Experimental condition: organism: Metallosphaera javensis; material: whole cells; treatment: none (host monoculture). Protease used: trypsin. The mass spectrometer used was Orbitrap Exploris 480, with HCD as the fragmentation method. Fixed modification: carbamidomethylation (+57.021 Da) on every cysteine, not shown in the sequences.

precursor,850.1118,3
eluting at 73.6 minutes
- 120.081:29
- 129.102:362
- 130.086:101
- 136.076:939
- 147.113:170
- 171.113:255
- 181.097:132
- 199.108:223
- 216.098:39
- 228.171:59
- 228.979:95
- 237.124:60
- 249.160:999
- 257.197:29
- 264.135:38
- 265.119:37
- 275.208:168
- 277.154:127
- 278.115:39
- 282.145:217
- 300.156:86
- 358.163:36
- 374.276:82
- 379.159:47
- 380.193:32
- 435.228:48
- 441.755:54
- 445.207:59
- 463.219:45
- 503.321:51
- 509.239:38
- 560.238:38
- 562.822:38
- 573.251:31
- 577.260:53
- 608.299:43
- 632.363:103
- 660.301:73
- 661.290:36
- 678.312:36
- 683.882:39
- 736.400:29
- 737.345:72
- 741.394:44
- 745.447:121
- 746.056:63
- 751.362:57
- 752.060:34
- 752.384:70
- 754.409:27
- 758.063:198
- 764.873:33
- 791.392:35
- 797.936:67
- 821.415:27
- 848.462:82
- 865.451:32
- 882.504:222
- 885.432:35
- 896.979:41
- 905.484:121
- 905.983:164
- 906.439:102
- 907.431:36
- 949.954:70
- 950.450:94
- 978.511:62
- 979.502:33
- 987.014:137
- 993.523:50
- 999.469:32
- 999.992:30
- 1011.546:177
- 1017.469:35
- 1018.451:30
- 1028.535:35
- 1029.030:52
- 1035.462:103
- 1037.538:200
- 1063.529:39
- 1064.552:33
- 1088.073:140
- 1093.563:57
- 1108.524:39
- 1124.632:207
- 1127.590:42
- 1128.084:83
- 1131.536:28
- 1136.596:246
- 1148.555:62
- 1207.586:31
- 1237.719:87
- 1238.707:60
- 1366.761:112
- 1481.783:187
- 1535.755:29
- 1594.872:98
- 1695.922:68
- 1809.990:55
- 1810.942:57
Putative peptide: YIPTTYNTLDEILEHLEEVKK
Confidence: very high, 99%
Other contenders: none
PTMs: none
Chemical formula: C116H182N26O38
Share of listed intensity explained: 79%
Backbone bonds with an ion: 19 of 20
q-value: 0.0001
Stretches of unproven order: Y1-I2
Peak labels: 129.102 y1-H2O, 130.086 y1-NH3, 136.076 immonium Y, 147.113 y1, 171.113 int(PT-CO), 181.097 int(PT-H2O), 199.108 int(PT), 216.098 int(NT), 228.171 int(VK), 237.124 int(TY-CO), 249.160 a2, 257.197 y2-H2O, 265.119 int(TY), 275.208 y2, 277.154 b2, 278.115 int(YN), 282.145 int(PTT-H2O), 300.156 int(PTT), 358.163 int(LDE), 374.276 y3, 379.159 int(TYN), 380.193 int(LEH), 441.755 y7²⁺, 463.219 int(PTTY), 503.321 y4, 509.239 int(EHLE), 562.822 y9²⁺, 577.260 int(PTTYN), 632.363 y5, 678.312 int(PTTYNT), 683.882 y11²⁺, 741.394 y12²⁺, 745.447 y6, 758.063 y19³⁺, 797.936 y13²⁺, 848.462 y14²⁺, 882.504 y7, 896.979 y15-NH3²⁺, 905.484 y15²⁺, 905.983 y15²⁺ M+1, 978.511 y16-NH3²⁺, 987.014 y16²⁺, 993.523 y8-H2O, 1011.546 y8, 1028.535 y17-H2O²⁺, 1029.030 y17-NH3²⁺, 1037.538 y17²⁺, 1088.073 y18²⁺, 1124.632 y9, 1127.590 y19-H2O²⁺, 1128.084 y19-NH3²⁺, 1136.596 y19²⁺, 1237.719 y10, 1366.761 y11, 1481.783 y12, 1594.872 y13, 1695.922 y14